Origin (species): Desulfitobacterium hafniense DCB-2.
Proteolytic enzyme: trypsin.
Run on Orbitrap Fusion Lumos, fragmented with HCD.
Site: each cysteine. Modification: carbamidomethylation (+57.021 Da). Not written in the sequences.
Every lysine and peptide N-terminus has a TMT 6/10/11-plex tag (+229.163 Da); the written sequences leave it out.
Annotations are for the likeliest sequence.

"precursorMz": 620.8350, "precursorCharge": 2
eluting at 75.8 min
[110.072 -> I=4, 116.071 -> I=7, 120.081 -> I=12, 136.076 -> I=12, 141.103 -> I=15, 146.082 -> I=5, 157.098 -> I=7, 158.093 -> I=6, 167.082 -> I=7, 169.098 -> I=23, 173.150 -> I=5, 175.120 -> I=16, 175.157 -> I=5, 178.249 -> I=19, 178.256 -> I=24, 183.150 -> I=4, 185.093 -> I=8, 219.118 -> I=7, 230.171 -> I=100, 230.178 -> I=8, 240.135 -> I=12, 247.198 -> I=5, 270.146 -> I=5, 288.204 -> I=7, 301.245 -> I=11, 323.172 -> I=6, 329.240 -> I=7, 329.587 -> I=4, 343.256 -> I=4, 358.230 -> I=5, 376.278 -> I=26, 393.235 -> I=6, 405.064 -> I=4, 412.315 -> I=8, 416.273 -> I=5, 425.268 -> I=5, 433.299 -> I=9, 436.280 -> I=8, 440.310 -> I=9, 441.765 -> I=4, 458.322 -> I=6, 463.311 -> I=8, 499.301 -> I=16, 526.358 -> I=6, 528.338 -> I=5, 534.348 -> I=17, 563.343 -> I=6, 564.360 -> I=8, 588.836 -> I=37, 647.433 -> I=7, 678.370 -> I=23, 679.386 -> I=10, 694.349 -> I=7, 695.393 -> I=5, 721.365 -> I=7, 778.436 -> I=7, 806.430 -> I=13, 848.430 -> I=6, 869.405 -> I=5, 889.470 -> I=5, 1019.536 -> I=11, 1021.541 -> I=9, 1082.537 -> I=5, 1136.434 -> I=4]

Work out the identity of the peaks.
[(120.081, "F immonium"), (158.093, "y1-NH3"), (175.120, "y1"), (230.171, "cleaved tag"), (288.204, "y2"), (301.245, "a1"), (329.240, "b1"), (416.273, "b2"), (499.301, "y4-CH4SO"), (563.343, "b3"), (588.836, "p-CH4SO++"), (678.370, "b4"), (778.436, "a5"), (806.430, "b5"), (848.430, "y7-CH4SO"), (889.470, "b6-CH4SO")]

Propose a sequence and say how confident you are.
{"VSFDQM(ox)LR": "very high"}